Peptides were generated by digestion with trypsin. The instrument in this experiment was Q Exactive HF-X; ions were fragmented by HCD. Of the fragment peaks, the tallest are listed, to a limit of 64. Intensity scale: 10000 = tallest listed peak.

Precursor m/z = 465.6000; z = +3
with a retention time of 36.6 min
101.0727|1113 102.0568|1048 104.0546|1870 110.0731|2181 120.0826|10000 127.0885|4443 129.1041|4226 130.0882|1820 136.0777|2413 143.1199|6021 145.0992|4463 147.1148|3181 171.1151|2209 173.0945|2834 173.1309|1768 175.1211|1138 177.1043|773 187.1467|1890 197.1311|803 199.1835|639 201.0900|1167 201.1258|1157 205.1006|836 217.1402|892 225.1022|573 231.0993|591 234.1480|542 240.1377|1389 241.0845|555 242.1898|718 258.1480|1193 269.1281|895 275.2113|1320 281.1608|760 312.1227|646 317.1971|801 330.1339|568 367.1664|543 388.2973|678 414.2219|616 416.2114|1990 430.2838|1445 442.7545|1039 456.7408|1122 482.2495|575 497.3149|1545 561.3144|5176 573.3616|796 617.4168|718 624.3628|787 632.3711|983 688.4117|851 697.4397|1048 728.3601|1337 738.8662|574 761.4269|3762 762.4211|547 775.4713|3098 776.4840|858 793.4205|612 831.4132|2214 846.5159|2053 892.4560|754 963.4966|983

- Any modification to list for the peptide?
  No, there is none to report.

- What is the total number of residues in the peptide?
  14 residues in total.

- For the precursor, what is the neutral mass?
  A neutral mass of 1393.778 Da follows from (m/z − 1.00728) × 3.

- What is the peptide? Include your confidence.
  FGGSSLASATQLKK (prob. 99%)

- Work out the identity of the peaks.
  101.0727 is Imm-Q, 120.0826 is Imm-F, 129.1041 is y1-H2O+, 130.0882 is y1-NH3+, 147.1148 is y1+, 177.1043 is a2+, 205.1006 is b2+, 275.2113 is y2+, 388.2973 is y3+, 624.3628 is y13++, 775.4713 is y7+, 846.5159 is y8+

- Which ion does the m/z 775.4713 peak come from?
  Ion: y7+. m/z: 775.4713. Corresponds to the last 7 residues (SATQLKK), charge 1+.

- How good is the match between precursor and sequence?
  Against the calculated m/z of 465.5928, the error is +15.5 ppm.

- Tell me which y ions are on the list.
  y1, y2, y3, y7, y8 and y13.

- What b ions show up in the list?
  b2.